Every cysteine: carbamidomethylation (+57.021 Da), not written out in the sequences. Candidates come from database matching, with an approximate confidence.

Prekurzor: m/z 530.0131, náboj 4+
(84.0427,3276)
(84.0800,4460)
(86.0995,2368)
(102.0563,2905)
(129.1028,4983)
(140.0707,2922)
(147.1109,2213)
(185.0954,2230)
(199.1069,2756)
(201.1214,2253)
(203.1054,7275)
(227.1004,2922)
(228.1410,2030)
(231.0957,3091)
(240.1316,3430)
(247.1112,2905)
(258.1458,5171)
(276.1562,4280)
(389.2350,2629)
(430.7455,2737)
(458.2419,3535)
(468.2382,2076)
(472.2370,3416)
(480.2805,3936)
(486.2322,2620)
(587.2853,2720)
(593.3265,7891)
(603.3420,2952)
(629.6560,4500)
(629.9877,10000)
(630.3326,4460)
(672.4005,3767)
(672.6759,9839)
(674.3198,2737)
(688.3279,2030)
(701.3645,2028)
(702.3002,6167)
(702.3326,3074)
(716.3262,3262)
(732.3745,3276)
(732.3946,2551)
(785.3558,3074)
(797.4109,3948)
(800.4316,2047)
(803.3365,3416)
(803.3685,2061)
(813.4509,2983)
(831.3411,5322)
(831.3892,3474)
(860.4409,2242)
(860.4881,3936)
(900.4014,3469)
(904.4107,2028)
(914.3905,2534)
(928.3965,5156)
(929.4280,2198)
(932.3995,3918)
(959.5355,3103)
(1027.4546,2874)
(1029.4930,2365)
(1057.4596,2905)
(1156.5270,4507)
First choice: TEAREESEPEVKEDVIEK
Chance of being right: 0.99
Modified residues: none
Cleavages seen: 14 of 17
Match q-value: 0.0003
Protein match: Microtubule-associated protein 1A (MAP1A, P78559)
Location: 638-655
Taxon: Homo sapiens
Measured neutral mass: 2116.023 Da
Order not shown by the fragments: A3-R4, P9-E10, D14-V15
Marked peaks: {"84.0800": "K-NH3 immonium", "86.0995": "L/I immonium", "102.0563": "E immonium", "129.1028": "y1-H2O", "147.1109": "y1", "203.1054": "a2", "231.0957": "b2", "258.1458": "y2-H2O", "276.1562": "y2", "389.2350": "y3", "430.7455": "y7^2", "458.2419": "b4", "480.2805": "y8^2", "486.2322": "internal EARE", "587.2853": "b5", "593.3265": "y10^2", "603.3420": "y5", "629.6560": "y16^3", "629.9877": "y16^3 M+1", "672.6759": "y17^3", "688.3279": "a6", "701.3645": "y12^2", "716.3262": "b6", "732.3745": "y6", "785.3558": "b7-H2O", "803.3685": "b7", "860.4881": "y7", "904.4107": "a8", "914.3905": "b8-H2O", "932.3995": "b8", "959.5355": "y8"}

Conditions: Taxon: Homo sapiens. The digest was prepared with trypsin. Spectra were acquired on TripleTOF 5600.